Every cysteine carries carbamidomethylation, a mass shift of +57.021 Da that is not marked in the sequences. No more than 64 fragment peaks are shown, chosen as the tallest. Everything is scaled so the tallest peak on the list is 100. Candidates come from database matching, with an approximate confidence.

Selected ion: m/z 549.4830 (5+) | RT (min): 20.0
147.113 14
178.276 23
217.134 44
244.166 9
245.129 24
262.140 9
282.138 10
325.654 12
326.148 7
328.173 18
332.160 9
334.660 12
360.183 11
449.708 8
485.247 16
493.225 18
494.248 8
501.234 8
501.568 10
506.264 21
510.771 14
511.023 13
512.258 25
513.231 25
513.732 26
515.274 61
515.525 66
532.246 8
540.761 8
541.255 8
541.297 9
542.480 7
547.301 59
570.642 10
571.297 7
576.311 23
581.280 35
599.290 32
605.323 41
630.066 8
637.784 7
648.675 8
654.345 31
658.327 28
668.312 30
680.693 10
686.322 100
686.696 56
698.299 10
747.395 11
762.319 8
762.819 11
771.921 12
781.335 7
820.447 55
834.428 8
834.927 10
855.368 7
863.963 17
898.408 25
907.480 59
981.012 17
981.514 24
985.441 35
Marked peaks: 686.322 -> b7 | 907.480 -> y17²⁺ | 547.301 -> y15³⁺ | 686.696 -> y19³⁺ | 820.447 -> y15²⁺ | 217.134 -> internal-PF-CO | 605.323 -> y17³⁺ | 581.280 -> b6-H2O | 599.290 -> b6 | 654.345 -> y18³⁺ | 668.312 -> b7-H2O | 658.327 -> a7 | 512.258 -> b5 | 981.514 -> y18²⁺+i | 245.129 -> internal-PF | 576.311 -> y16³⁺ | 328.173 -> b3 | 863.963 -> y16²⁺ | 981.012 -> y18²⁺ | 147.113 -> y1 | 771.921 -> y14²⁺ | 334.660 -> b7-H2O²⁺ | 332.160 -> internal-SPF | 494.248 -> b5-H2O | 571.297 -> a6
Top hit: RNGPSSSPFSSPASSRSQTPERPAKK
Certainty: fairly high
Other candidates: none
Modified residues: none
Formula: C114H187N39O40
Calculated mass: 2742.3798 Da
Error: -0.4 ppm
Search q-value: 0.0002
Precursor neutral mass: 2742.379 Da
Residues whose order the peaks leave open: R1-G3, P4-S5, A13-K25

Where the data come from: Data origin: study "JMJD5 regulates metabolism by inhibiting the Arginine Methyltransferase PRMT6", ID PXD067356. Species listed for the study: Homo sapiens and Mus musculus. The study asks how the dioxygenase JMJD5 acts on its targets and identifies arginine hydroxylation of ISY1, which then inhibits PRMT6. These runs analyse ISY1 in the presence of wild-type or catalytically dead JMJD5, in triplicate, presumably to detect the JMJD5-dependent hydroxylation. Proteins were digested with trypsin. How were the spectra acquired? On Orbitrap Fusion Lumos, using HCD.